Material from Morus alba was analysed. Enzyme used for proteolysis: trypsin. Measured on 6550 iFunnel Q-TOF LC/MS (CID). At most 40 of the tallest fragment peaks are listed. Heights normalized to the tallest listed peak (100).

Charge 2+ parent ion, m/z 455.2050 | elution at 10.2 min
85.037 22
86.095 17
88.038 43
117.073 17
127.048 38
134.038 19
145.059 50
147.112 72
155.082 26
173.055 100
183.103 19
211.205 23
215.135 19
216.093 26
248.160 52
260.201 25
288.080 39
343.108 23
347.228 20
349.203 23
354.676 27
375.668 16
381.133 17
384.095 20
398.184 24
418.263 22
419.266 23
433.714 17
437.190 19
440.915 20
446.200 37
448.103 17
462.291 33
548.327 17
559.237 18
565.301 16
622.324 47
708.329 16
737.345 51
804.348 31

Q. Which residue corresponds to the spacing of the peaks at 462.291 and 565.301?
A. A difference of 103.010 is observed; it matches cysteine (C), residue mass 103.009.

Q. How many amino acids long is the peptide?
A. A total of 9 residues.

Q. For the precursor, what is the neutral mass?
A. The calculation (m/z − 1.00728) × 2 returns 908.395 Da.

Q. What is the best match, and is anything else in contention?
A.
#1 DGDGCITTK, 99%

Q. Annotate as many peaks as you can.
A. 147.112 = y1+, 248.160 = y2+, 349.203 = y3+, 462.291 = y4+, 565.301 = y5+, 622.324 = y6+, 737.345 = y7+, 173.055 = b2+, 288.080 = b3+, 88.038 = a1+, 145.059 = a2+, 446.200 = precursor-H2O++, 86.095 = Imm-L/I